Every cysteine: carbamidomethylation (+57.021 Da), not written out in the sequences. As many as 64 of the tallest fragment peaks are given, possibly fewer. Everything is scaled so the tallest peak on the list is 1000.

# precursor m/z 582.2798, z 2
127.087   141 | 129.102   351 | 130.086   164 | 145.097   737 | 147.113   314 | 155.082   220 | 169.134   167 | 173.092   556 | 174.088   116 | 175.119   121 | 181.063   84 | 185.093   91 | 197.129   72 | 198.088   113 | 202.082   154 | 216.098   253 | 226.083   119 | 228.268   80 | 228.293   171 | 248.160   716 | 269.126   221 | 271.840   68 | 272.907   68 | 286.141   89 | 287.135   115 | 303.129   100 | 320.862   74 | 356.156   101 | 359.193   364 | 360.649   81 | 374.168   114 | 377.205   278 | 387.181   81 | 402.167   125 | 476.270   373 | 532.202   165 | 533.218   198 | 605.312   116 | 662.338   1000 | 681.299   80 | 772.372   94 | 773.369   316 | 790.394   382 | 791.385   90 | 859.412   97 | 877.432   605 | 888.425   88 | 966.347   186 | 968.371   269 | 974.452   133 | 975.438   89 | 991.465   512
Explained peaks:
- y1, 147.11
- y2, 248.16
- y3, 377.21
- y4, 476.27
- y5, 605.31
- y6, 662.34
- y7, 790.39
- y8, 877.43
- y9, 991.47
- b2, 173.09
- b3, 287.14
- b4, 374.17
- y1-H2O, 129.10
- y1-NH3, 130.09
- y3-H2O, 359.19
- y7-H2O, 772.37
- y7-NH3, 773.37
- y7-NH3^2, 387.18
- y8-H2O, 859.41
- y9-NH3, 974.45
- b2-H2O, 155.08
- b3-H2O, 269.13
- b4-H2O, 356.16
- a2, 145.10
- internal NS-CO, 174.09
- internal TN-H2O, 198.09
- internal NS, 202.08
- internal TN, 216.10
- internal GEV, 286.14
- internal TNS, 303.13
Putative peptide: ATNSQGEVETK
Confidence in the match: secure
Alternative assignments: none found
Theoretical neutral mass: 1162.5466 Da; Error: -1.3 ppm; Bond coverage: 9 of 10; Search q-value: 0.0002

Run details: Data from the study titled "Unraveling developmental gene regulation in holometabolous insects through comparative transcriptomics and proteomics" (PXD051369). The sample was obtained from Bombyx mori. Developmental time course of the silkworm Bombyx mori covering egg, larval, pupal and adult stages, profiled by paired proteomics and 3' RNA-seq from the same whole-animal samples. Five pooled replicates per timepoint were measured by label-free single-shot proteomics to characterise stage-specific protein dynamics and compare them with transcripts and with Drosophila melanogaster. Recorded for this sample: material: whole animal; time: egg, freshly laid (white); stage: egg. The protein sample was treated with trypsin for digestion. MS2 spectra: HCD, acquired on Orbitrap Exploris 480.